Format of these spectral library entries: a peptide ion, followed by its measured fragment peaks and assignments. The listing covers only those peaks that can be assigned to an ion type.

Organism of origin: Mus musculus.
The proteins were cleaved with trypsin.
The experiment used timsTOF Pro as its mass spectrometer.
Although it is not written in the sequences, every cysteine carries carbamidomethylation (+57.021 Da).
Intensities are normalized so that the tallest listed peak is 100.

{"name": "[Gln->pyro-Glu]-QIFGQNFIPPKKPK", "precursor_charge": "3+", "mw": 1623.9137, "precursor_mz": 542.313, "peaks": [[323.21,6,"PPK internal"],[429.21,6,"b4"],[447.20,8,"FGQN internal"],[548.35,6,"PPKKP internal"],[597.41,8,"y5"],[671.31,6,"b6"],[694.46,100,"y6"],[818.38,8,"b7"],[1236.71,18,"y11-17"],[1253.73,67,"y11"],[1400.81,19,"y12"]]}
Probability correct: 99%